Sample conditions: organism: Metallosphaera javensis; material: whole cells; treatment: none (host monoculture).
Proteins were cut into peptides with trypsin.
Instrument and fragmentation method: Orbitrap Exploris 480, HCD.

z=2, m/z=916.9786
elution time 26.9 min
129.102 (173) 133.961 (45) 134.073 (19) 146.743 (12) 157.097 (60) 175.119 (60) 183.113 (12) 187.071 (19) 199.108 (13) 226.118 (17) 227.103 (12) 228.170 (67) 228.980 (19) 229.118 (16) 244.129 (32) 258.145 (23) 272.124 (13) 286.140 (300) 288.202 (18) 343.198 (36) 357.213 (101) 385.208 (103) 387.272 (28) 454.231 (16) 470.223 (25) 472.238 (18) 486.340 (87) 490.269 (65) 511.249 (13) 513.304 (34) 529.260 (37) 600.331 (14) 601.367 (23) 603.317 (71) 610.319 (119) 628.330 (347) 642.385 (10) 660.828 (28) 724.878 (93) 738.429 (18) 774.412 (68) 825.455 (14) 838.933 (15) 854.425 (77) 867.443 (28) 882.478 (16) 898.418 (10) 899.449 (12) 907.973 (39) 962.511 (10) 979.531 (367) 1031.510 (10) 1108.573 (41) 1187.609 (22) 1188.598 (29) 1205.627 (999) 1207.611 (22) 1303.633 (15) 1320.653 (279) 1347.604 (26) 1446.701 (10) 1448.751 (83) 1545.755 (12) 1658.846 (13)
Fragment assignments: 175.12 (y1); 288.20 (y2); 387.27 (y3); 486.34 (y4); 601.37 (y5); 738.43 (y6); 825.46 (y7); 882.48 (y8); 979.53 (y9); 490.27 (y9 2+); 1108.57 (y10); 1205.63 (y11); 603.32 (y11 2+); 1320.65 (y12); 660.83 (y12 2+); 1448.75 (y13); 724.88 (y13 2+); 774.41 (y14 2+); 838.93 (y15 2+); 867.44 (y16 2+); 157.10 (b2); 286.14 (b3); 385.21 (b4); 513.30 (b5); 628.33 (b6); 854.43 (b8); 1545.76 (b15); 1658.85 (b16); 962.51 (y9-NH3); 1187.61 (y11-H2O); 1188.60 (y11-NH3); 1303.63 (y12-NH3); 610.32 (b6-H2O); 129.10 (a2); 258.15 (a3); 357.21 (a4); 600.33 (a6); 907.97 (prec-H2O 2+); 187.07 (internal GE); 199.11 (internal PE-CO); 227.10 (internal PE); 228.17 (internal VK); 229.12 (internal EV); 244.13 (internal KD); 343.20 (internal VKD); 470.22 (internal KDPE); 472.24 (internal EVKD)
Sequences that fit: {"VGEVKDPEPGSHDVVIR": "very high"}
Elemental formula: C79H129N23O27; Theoretical neutral mass: 1831.9428 Da; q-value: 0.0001; Observed mass: 1831.943 Da